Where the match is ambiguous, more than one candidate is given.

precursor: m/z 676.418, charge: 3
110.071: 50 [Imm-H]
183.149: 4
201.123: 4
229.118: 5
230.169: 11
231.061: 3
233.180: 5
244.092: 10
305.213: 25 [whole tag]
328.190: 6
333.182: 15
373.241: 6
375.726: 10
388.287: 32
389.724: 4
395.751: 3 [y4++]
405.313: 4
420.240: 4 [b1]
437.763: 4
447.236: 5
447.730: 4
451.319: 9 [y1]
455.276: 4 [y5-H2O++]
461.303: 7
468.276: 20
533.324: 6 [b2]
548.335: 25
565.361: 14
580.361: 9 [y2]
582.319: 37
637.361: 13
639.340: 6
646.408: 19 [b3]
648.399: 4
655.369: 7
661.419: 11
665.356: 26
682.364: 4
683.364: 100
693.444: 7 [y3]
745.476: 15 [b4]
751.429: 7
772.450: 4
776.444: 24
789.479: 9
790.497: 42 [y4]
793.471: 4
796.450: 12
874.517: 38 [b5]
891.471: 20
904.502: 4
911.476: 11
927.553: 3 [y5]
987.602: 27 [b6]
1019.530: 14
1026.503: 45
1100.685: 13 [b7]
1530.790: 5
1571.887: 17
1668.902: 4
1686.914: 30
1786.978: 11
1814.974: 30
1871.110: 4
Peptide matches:
1. [+304.2071]-DLLVELLHPLEK[+304.2071], 99%
Modifications: a TMTpro tag on the N-terminus and a TMTpro tag on K12 | Theoretical neutral mass: 2026.2324 Da | Intensity explained: 29% | Cleavages seen: 11 of 11 | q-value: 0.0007 | Order taken from the database: none

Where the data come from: Peptides were produced with trypsin as the protease. Data were collected on Orbitrap Exploris 480. Note that fragments of known charge are reported as if singly charged.